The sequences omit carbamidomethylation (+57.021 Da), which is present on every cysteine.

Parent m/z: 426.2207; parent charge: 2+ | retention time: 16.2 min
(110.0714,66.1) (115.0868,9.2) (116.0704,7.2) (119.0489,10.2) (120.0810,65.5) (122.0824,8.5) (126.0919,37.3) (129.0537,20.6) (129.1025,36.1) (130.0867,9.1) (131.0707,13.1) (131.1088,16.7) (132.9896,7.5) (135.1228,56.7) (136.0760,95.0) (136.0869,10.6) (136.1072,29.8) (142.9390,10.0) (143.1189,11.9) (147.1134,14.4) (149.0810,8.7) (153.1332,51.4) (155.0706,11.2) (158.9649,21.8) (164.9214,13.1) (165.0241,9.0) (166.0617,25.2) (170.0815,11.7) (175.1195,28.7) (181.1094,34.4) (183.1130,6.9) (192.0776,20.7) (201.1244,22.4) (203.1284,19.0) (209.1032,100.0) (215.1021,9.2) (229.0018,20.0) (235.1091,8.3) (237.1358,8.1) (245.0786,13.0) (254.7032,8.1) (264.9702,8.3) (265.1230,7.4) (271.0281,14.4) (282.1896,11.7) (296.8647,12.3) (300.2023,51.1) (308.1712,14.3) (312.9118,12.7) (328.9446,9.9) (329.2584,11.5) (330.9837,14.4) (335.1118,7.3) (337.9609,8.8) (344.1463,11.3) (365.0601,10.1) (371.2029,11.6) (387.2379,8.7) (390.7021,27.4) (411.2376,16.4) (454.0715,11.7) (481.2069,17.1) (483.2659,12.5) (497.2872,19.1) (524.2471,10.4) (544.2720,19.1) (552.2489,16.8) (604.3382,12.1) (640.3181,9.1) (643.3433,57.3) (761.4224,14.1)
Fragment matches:
153.1332	y1
300.2023	y2
544.2720	y4
643.3433	y5
390.7021	y6(2+)
209.1032	b2
308.1712	b3
552.2489	b5
135.1228	y1-H2O
136.1072	y1-NH3
282.1896	y2-H2O
411.2376	y3-H2O
181.1094	a2
524.2471	a5
344.1463	VDE internal
481.2069	HVDE internal
110.0714	imm. H
120.0810	imm. F
Peptide call: AHVDEFK(+6)
Reliability: 99%
Theoretical neutral mass: 850.4280 Da; Error: -1.4 ppm; Matched intensity: 45%; Backbone bonds with an ion: 5 of 6; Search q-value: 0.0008; From protein: UTP--glucose-1-phosphate uridylyltransferase (Ugp2, Q91ZJ5); Location: 313-319; Taxon: Mus musculus; Neutral mass: 850.427 Da

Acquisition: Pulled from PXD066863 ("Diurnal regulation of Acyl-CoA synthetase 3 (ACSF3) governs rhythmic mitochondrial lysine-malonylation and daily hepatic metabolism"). The sample analysed here came from Mus musculus. Recorded for this sample: material: liver; genotype: Acsf3 knockdown (sh-Acsf3); time: 21 hour; extract: anti-malonyl-lysine antibody enrichment; spike-in: heavy SILAC liver reference mix. enzyme=trypsin. Acquisition: HCD on Orbitrap Exploris 480.